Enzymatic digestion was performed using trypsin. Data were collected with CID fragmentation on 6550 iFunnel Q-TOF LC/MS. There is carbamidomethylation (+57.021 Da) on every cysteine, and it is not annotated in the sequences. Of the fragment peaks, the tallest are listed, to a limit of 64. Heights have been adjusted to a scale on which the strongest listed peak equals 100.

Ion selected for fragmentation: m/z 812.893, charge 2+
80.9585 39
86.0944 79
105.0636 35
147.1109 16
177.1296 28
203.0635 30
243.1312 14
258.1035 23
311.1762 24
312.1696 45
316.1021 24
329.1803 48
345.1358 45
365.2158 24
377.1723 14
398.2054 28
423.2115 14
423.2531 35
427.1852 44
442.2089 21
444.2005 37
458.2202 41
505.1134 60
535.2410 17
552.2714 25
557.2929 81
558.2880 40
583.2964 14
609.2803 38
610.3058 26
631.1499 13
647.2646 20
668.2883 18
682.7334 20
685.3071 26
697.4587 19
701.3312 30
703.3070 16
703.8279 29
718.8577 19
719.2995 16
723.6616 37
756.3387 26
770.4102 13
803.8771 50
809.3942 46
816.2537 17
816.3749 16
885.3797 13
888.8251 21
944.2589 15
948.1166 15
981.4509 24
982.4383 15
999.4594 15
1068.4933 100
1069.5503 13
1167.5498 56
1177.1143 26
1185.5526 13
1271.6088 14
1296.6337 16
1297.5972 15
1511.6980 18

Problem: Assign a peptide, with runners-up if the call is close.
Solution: {"ISQEVSGDSLGEEFK": 0.99}

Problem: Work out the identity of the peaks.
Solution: 147.1109 y(1) +K | 552.2714 y(4) +EEF | 609.2803 y(5) +G | 809.3942 y(7) +SL | 981.4509 y(9) +GD | 1068.4933 y(10) +S | 1167.5498 y(11) +V | 1511.6980 y(14) +SQE | 756.3387 y(14)++ | 329.1803 b(3) +ISQ | 458.2202 b(4) +E | 557.2929 b(5) +V | 816.3749 b(8) +SGD | 535.2410 y(4)-NH3 | 703.8279 y(13)-H2O++ | 311.1762 b(3)-H2O | 885.3797 b(9)-H2O | 999.4594 b(10)-NH3 | 803.8771 p-H2O++ | 203.0635 int(DS) | 86.0944 imm L/I